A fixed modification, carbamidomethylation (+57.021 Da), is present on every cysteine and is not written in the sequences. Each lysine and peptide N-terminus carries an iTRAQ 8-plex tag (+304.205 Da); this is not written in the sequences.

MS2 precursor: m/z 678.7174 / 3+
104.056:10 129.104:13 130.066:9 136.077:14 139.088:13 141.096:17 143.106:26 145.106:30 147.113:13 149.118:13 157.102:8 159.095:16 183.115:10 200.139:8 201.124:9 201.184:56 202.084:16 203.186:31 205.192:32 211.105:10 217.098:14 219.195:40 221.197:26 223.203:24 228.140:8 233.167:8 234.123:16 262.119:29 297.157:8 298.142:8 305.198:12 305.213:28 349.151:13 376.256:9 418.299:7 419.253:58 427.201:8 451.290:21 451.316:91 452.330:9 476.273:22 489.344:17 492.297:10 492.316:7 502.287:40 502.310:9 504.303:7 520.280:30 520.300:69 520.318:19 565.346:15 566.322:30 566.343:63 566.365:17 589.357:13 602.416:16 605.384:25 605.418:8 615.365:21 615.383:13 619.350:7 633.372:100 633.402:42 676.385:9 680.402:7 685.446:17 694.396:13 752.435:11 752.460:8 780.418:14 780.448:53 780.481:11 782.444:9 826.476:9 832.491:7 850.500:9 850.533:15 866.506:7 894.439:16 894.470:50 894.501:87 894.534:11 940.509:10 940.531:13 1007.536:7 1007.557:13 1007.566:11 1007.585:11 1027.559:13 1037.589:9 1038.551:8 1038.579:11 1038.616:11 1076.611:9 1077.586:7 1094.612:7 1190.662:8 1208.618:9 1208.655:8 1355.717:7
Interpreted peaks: 305.213: tag ion; 349.151: int(SNF); 419.253: b1; 451.316: y1; 492.316: a2; 502.287: b2-H2O; 520.300: b2; 566.343: y2; 605.384: a3; 615.383: b3-H2O; 633.372: b3; 752.460: a4; 780.448: b4; 894.501: b5; 940.531: y5; 1007.585: b6; 1027.559: y6; 1076.611: b7-H2O; 1077.586: b7-NH3; 1094.612: b7; 1190.662: b8-H2O; 1208.655: b8; 1355.717: b9
Match: NTLFNLSNFLDK
How sure: 99%
Elemental formula: C79[13C]14H148N22[15N]2O26 | Theoretical neutral mass: 2033.1407 Da | Precursor mass error: -5.1 ppm | Intensity explained: 38% | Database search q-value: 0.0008 | Neutral mass: 2033.130 Da | Order not fixed by the main ion series: none

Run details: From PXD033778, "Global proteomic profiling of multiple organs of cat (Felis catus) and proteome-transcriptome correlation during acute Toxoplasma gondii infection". The sample was taken from Felis catus. Experimental condition: time: 7 days post-infection. Digestion of the proteins employed trypsin. The data come from TripleTOF 5600.